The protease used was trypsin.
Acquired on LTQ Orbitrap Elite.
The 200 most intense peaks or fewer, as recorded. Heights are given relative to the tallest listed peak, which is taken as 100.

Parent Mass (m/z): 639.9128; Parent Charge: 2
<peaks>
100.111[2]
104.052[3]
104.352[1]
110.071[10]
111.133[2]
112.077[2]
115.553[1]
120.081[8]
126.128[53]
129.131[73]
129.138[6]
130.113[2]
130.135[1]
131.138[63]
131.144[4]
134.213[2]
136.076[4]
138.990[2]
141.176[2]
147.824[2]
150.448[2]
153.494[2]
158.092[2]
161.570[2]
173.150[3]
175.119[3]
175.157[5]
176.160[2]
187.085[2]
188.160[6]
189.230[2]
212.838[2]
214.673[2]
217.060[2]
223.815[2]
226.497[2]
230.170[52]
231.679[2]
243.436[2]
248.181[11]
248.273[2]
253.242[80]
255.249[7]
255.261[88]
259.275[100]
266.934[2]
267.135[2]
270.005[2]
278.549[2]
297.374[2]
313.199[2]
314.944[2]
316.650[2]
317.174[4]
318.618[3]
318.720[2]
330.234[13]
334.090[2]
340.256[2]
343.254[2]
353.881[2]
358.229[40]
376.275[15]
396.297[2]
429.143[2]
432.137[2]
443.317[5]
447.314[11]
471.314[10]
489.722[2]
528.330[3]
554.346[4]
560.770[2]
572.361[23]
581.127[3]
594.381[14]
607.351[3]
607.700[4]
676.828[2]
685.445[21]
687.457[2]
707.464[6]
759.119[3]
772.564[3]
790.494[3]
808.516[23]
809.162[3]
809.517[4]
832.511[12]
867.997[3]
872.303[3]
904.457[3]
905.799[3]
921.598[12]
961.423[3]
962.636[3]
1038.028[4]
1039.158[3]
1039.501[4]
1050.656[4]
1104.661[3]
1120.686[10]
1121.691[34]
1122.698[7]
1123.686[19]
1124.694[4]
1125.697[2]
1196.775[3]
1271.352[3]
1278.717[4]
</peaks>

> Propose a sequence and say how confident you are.
[TMT6plex]-QITLFAK[TMT6plex] (confidence 0.99)

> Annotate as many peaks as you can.
120.081 (imm F) | 126.128 (reporter ion) | 129.131 (reporter ion) | 129.138 (reporter ion) | 130.135 (reporter ion) | 131.138 (reporter ion) | 131.144 (reporter ion) | 230.170 (whole tag) | 330.234 (a1) | 358.229 (b1) | 376.275 (y1) | 443.317 (a2) | 447.314 (y2) | 471.314 (b2) | 554.346 (b3-18) | 572.361 (b3) | 594.381 (y3) | 685.445 (b4) | 707.464 (y4) | 808.516 (y5) | 809.517 (y5 M+1) | 832.511 (b5) | 921.598 (y6)

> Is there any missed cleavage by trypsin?
No, none.

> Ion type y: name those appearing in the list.
y1, y2, y3, y4, y5 and y6.

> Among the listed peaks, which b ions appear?
b1, b2, b3, b4 and b5.